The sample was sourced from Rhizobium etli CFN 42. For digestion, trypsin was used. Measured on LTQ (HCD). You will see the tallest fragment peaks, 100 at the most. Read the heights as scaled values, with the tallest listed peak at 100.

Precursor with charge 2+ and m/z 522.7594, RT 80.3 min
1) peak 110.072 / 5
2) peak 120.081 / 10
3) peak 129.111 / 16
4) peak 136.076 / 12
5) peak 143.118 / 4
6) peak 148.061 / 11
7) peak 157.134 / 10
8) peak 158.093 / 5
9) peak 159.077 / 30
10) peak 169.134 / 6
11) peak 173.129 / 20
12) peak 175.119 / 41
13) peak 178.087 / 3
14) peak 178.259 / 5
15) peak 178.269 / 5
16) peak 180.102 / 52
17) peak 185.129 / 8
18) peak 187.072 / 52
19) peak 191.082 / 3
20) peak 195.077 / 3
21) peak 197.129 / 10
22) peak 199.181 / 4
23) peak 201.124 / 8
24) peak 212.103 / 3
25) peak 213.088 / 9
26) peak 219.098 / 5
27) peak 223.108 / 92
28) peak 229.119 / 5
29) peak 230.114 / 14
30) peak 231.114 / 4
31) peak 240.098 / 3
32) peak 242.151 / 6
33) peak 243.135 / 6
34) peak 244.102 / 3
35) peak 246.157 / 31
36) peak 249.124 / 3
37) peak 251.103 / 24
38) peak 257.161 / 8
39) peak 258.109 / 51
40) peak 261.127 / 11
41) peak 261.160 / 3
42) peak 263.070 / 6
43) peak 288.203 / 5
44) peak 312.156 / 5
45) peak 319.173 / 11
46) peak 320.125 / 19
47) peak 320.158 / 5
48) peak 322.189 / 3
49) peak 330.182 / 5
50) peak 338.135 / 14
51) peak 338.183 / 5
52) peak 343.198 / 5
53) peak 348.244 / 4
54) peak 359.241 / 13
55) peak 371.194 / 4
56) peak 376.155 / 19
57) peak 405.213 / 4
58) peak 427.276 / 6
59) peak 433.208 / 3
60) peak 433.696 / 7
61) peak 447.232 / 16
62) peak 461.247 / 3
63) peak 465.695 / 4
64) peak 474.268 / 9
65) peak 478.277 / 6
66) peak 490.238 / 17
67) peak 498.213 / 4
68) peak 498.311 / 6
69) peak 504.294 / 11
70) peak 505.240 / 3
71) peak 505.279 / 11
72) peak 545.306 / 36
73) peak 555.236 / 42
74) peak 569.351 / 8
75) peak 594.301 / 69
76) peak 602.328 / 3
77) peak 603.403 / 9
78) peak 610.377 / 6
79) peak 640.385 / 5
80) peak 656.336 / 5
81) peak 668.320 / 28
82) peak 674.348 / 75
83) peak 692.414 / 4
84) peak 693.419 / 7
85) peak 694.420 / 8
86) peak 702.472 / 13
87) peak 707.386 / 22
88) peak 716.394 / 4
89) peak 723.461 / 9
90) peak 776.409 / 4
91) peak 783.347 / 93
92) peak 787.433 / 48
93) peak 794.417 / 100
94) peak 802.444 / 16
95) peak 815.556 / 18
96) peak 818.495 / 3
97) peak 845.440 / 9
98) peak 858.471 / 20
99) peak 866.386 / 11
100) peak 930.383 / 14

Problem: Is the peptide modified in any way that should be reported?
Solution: No modification to report.

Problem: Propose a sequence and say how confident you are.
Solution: SYSIFQSGR
Certainty: almost certain

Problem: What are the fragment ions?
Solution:
* 794.417 = y7+
* 223.108 = a2+
* 594.301 = y5+
* 175.119 = y1+
* 251.103 = b2+
* 707.386 = y6+
* 320.125 = b3-H2O+
* 447.232 = y4+
* 338.135 = b3+
* 136.076 = Imm-Y
* 319.173 = y3+
* 120.081 = Imm-F
* 158.093 = y1-NH3+
* 776.409 = y7-H2O+
* 433.208 = b4-H2O+
Probable co-eluting peptide: DAALEADAIR, 2+, precursor 522.77. Ions: b2+ 187.072, b3+ 258.109, y2+ 288.203, y3+ 359.241, b4+ 371.194, y4+ 474.268, y5+ 545.306, y6+ 674.348, y7+ 787.433, y8+ 858.471